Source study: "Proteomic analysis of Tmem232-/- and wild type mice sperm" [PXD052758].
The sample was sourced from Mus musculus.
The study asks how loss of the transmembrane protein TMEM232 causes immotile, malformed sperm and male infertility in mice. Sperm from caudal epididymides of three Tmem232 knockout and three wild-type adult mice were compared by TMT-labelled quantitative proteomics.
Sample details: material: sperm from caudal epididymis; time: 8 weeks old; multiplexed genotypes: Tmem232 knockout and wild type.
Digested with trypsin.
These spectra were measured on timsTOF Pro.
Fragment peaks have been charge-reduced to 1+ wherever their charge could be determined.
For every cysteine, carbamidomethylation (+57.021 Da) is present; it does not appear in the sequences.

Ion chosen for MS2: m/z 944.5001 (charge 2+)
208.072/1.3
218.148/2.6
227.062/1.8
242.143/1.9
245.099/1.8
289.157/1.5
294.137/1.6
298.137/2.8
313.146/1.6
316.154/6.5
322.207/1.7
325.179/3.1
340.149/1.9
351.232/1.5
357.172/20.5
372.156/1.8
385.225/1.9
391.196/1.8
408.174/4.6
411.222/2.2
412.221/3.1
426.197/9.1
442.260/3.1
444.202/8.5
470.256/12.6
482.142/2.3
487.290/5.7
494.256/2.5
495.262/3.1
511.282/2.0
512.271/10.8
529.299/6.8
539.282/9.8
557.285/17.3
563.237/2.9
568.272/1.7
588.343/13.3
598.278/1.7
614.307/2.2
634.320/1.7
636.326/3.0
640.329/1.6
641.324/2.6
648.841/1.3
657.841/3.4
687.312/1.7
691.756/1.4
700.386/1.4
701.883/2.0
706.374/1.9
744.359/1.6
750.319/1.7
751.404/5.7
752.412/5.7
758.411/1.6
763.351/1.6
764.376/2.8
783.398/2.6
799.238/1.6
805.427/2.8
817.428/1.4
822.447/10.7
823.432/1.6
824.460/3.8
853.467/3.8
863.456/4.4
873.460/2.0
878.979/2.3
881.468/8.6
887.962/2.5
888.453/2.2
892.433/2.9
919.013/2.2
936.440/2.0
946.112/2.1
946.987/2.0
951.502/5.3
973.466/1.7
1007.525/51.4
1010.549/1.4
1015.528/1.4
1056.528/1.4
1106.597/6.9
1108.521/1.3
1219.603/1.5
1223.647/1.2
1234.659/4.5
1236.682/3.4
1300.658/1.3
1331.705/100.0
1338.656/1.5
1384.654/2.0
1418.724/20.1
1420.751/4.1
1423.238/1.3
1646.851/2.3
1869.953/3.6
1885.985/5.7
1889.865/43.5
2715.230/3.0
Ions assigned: y5 = 487.290, y6 = 588.343, y7 = 751.404, y8 = 822.447, y10 = 1007.525, y11 = 1106.597, y12 = 1234.659, y13 = 1331.705, y14 = 1418.724, y16 = 1646.851, y17++ = 887.962, b3 = 357.172, b4 = 470.256, b5 = 557.285, b8 = 881.468, b12 = 1300.658, y8-NH3 = 805.427, y10-H2O++ = 495.262, y13-NH3++ = 657.841, b3-NH3 = 340.149, b5-H2O = 539.282, b6-H2O = 636.326, b8-H2O = 863.456, b13-NH3 = 1384.654, a5 = 529.299
Peptide candidates:
1) IQDLSPQVGQAYTGAALR - secure
PTMs: none | Molecular formula: C82H134N24O27 | Monoisotopic mass: 1886.9850 Da | Precursor error: +0.3 ppm | Intensity explained: 58% | Bond coverage: 12 of 17 | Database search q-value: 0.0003 | Protein match: Collagen alpha-6(VI) chain (Col6a6, Q8C6K9) | Precursor neutral mass: 1886.986 Da | Stretches of unproven order: G9-Q10, G14-R18